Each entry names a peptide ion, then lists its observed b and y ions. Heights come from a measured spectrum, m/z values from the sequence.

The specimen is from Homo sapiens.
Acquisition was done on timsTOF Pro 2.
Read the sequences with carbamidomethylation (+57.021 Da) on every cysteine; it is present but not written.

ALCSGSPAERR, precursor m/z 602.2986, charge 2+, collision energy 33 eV
331.220 (666) "y2"
489.213 (910) "b5"
859.438 (677) "y8"
873.377 (633) "b9"
1019.469 (999) "y9"
1029.478 (555) "b10"

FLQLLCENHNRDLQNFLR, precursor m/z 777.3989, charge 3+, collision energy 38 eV
261.160 (904) "b2"
389.218 (419) "b3"
502.302 (523) "b4"
531.296 (828) "y8²⁺"
588.318 (847) "y9²⁺"
615.386 (419) "b5"
775.417 (504) "b6"
778.390 (438) "y12²⁺"
790.457 (999) "y6"
827.412 (533) "b13²⁺"
858.405 (837) "y13²⁺"
914.947 (847) "y14²⁺"
971.489 (219) "y15²⁺"
1018.503 (628) "b8"
1035.519 (961) "y16²⁺"
1092.061 (695) "y17²⁺"

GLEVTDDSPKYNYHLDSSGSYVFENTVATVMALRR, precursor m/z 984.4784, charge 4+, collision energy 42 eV
300.155 (905) "b3"
399.224 (893) "b4"
730.325 (752) "b7"
817.357 (341) "b8"
866.912 (658) "b15²⁺"
924.426 (823) "b16²⁺"
1044.531 (588) "y19²⁺"
1102.044 (952) "y20²⁺"
1158.586 (740) "y21²⁺"
1165.016 (999) "b21²⁺"
1319.611 (317) "b12"

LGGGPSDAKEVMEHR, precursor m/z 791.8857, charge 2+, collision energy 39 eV
312.178 (999) "y2"
441.220 (623) "y3"
572.261 (661) "y4"
584.267 (338) "b7"
655.305 (563) "b8"
671.329 (443) "y5"
800.372 (390) "y6"
912.442 (240) "b10"
928.467 (360) "y7"
999.504 (743) "y8"
1011.511 (360) "b11"
1142.551 (150) "b12"
1271.594 (443) "b13"
1298.616 (676) "y11"
1408.653 (165) "b14"

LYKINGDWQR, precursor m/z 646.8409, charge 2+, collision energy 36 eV
489.257 (924) "y3"
518.334 (542) "b4"
604.284 (223) "y4"
632.377 (648) "b5"
661.305 (372) "y5"
775.348 (988) "y6"
888.432 (776) "y7"
1016.527 (999) "y8"

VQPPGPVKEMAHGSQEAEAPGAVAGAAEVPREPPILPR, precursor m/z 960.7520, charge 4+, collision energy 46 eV
228.134 (406) "b2"
587.359 (999) "y10²⁺"
636.332 (546) "b12²⁺"
900.510 (492) "y18²⁺"
949.036 (741) "y19²⁺"
984.555 (843) "y20²⁺"
1084.595 (983) "y22²⁺"
1134.598 (258) "b11"
1285.172 (898) "y26²⁺"
1302.753 (905) "y11"

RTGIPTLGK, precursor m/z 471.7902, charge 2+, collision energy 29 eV
204.134 (615) "y2"
317.218 (300) "y3"
428.262 (545) "b4"
515.319 (552) "y5"
525.314 (349) "b5"
626.362 (999) "b6"
739.446 (573) "b7"
786.472 (761) "y8"
796.468 (286) "b8"

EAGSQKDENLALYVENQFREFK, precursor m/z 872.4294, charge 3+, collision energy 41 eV
345.140 (599) "b4"
484.751 (703) "y7²⁺"
549.272 (599) "y8²⁺"
572.267 (831) "b11²⁺"
579.325 (328) "y4"
598.807 (368) "y9²⁺"
628.810 (999) "b12²⁺"
710.341 (823) "b13²⁺"
726.393 (719) "y5"
736.880 (679) "y11²⁺"
845.364 (320) "b8"
854.452 (456) "y6"
885.962 (631) "y14²⁺"
959.406 (352) "b9"
968.495 (408) "y7"
1072.045 (559) "y17²⁺"
1072.491 (735) "b10"
1097.537 (408) "y8"
1143.528 (431) "b11"
1161.553 (496) "b20²⁺"
1208.101 (663) "y20²⁺"
1235.088 (288) "b21²⁺"
1243.619 (567) "y21²⁺"
1359.669 (264) "y10"
1518.743 (655) "b14"

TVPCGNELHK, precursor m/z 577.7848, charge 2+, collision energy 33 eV
526.298 (659) "y4"
697.363 (611) "y6"
857.393 (213) "y7"
954.446 (999) "y8"
1008.457 (553) "b9"